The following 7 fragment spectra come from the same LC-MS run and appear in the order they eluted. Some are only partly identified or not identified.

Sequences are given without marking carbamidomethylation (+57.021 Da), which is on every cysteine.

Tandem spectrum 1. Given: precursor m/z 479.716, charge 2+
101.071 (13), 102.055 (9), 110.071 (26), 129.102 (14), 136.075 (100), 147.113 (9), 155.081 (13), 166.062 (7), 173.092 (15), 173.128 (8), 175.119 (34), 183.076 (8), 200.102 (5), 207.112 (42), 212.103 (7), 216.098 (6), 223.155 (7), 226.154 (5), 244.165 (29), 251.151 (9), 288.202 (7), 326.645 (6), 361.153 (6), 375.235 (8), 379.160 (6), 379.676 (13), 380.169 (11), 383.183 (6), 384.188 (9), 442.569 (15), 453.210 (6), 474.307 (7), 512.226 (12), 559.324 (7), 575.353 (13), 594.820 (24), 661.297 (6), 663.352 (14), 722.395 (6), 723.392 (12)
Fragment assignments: 384.188 is y3+ | 661.297 is y5+ | 379.676 is y6++ | 183.076 is b2-H2O+ | 102.055 is a1+ | 173.092 is a2+ | 512.226 is internal-PNYH | 110.071 is imm(H) | 136.075 is imm(Y)
Putative peptide: EAPNYHID
Estimated confidence: 0.55
Other candidates: none

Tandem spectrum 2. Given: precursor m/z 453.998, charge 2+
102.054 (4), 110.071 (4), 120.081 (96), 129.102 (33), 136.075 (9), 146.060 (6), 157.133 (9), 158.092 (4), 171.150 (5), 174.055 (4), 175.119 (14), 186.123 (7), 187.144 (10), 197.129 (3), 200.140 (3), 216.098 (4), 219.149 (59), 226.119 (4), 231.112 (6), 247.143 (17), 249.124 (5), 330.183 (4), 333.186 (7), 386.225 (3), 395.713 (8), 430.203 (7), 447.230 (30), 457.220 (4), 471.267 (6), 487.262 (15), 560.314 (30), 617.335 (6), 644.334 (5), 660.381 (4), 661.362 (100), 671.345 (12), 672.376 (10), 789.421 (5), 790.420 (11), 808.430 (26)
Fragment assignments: no ion series assigned
Putative peptide: none found
Several fragments fit a peptide of similar m/z: VFTLNTGR (2+, m/z 454.25): 175.119 is y1+ | 247.143 is b2+ | 333.186 is y3+ | 447.230 is y4+ | 560.314 is y5+ | 661.362 is y6+ | 808.430 is y7+

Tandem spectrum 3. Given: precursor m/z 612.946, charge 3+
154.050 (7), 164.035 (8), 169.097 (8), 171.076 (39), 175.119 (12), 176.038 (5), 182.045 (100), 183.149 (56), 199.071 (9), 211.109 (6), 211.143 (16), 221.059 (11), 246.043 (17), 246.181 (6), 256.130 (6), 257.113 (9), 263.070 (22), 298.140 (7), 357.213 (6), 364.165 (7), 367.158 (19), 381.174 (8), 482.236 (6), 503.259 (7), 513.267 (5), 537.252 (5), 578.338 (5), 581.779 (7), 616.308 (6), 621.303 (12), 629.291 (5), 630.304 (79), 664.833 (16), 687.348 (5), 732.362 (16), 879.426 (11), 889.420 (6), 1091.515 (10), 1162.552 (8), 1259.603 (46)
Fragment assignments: no ion series assigned
Putative peptide: no peptide assigned

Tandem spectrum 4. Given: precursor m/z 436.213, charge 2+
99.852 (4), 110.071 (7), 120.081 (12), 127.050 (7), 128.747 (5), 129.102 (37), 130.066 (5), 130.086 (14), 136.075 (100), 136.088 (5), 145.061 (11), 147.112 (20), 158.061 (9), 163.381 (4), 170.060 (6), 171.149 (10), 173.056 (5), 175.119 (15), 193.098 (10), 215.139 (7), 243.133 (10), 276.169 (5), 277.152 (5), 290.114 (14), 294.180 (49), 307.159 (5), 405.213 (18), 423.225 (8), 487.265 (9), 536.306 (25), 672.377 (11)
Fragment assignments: 147.112 is y1+ | 294.180 is y2+ | 423.225 is y3+ | 536.306 is y4+ | 173.056 is b2+ | 129.102 is y1-H2O+ | 130.086 is y1-NH3+ | 276.169 is y2-H2O+ | 277.152 is y2-NH3+ | 405.213 is y3-H2O+ | 145.061 is a2+ | 215.139 is internal-LE-CO | 243.133 is internal-LE | 120.081 is imm(F) | 136.075 is imm(Y)
Putative peptide: DGYLEFK
Estimated confidence: 0.90
Other candidates: none

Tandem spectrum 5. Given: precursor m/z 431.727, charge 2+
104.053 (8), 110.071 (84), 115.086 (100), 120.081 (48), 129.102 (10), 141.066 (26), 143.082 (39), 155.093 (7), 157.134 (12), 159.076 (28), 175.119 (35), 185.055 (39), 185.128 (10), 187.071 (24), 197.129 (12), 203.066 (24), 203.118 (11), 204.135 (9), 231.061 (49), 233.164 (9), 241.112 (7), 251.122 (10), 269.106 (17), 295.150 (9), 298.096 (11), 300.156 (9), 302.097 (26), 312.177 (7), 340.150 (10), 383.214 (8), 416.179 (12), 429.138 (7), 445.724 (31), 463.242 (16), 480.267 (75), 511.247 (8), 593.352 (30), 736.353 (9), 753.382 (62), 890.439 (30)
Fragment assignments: 204.135 is y2+ | 463.242 is y5+ | 143.082 is b2+ | 129.102 is y1-H2O+ | 115.086 is a2+ | 104.053 is imm(M)
Putative peptide: AAEKAMGGK
Estimated confidence: 0.30
Other candidates: none
Probably mixed in: AADDALFMHCLPAHR (4+, m/z 431.96): 175.119 is y1+ | 312.177 is y2+ | 383.214 is y3+ | 480.267 is y4+ | 593.352 is y5+ | 753.382 is y6+ | 890.439 is y7+

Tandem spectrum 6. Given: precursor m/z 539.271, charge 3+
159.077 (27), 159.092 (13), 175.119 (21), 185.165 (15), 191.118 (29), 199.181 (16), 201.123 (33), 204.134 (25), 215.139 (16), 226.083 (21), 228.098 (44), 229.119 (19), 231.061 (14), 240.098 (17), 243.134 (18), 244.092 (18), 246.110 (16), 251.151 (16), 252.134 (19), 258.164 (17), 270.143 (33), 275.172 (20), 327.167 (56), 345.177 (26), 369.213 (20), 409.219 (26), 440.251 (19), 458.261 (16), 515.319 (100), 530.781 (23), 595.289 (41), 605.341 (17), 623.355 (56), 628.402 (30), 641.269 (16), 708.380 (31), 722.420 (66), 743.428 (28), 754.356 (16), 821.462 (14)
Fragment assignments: no ion series assigned
Putative peptide: none found

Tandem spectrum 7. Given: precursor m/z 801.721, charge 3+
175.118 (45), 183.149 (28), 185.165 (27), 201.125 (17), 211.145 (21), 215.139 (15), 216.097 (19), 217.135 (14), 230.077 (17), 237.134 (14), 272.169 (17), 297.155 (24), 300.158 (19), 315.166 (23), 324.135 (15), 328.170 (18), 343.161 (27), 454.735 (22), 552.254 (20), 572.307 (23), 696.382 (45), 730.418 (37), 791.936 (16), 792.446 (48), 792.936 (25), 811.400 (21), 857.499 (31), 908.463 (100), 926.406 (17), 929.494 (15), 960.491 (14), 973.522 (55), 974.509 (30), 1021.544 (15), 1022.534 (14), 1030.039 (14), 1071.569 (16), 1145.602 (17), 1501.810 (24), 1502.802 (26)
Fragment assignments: 175.118 is y1+ | 696.382 is y6+ | 811.400 is y7+ | 908.463 is y8+ | 454.735 is y8++ | 1021.544 is y9+ | 1502.802 is y14-H2O+ | 230.077 is internal-GDG
Putative peptide: M[+15.9949]GETIYGDGTLEVLPDGFGFLR
Estimated confidence: 0.60
Other candidates: none

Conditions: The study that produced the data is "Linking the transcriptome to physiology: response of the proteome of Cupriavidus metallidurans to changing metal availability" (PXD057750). Source organism: Cupriavidus metallidurans CH34. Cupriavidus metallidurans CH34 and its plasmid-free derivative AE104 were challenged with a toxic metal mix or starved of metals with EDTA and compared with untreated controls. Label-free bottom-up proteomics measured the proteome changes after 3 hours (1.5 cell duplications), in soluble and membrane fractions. Recorded for this sample: medium: Tris-buffered mineral salt medium with sodium gluconate. The proteins underwent trypsin digestion. Acquired on Orbitrap Exploris 480 with HCD.